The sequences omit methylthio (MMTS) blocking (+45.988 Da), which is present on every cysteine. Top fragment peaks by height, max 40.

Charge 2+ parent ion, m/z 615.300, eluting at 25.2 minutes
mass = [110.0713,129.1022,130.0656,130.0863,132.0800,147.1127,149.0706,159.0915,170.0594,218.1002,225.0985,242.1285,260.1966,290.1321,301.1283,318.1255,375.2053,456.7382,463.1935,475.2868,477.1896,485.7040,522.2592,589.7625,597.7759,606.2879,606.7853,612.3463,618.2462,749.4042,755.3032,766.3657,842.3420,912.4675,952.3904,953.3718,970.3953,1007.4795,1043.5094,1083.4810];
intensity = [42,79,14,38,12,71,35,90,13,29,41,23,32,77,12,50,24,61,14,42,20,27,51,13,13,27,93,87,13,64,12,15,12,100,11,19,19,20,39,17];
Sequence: WMYHHSQLK (0.99)
Chemical formula: C57H80N16O13S | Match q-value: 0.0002 | From protein: Aldo-keto reductase family 7 member A3 (Akr7a3, P38918) | Protein positions: 266-274 | Taxon: Rattus norvegicus
Interpreted peaks: 110.0713 is imm(H), 129.1022 is y1-H2O, 130.0863 is y1-NH3, 147.1127 is y1, 159.0915 is imm(W), 225.0985 is internal HS, 260.1966 is y2, 290.1321 is a2, 301.1283 is internal YH, 318.1255 is b2, 375.2053 is y6++, 456.7382 is y7++, 475.2868 is y4, 477.1896 is b7-NH3++, 485.7040 is b7++, 522.2592 is y8++, 606.2879 is parent-H2O++, 606.7853 is parent-NH3++, 612.3463 is y5, 618.2462 is b4, 749.4042 is y6, 755.3032 is b5, 842.3420 is b6, 912.4675 is y7, 952.3904 is b7-H2O, 953.3718 is b7-NH3, 970.3953 is b7, 1043.5094 is y8, 1083.4810 is b8

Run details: Species of origin: Rattus norvegicus. Liver powder solubilised in 1% SDS, reduced with TCEP, alkylated with MMTS, SP4 cleanup, Lys-C/trypsin digestion, C18 desalting; 50 cm C18 nanoLC, 120 min gradient, Orbitrap Exploris 480 DDA with FAIMS (-40/-60 V). Recorded for this sample: strain: BXH6 recombinant inbred; material: liver; genotype: Tuft1 nonsense mutant. Digestion was done with trypsin. MS/MS on Orbitrap Exploris 480, fragmentation by HCD.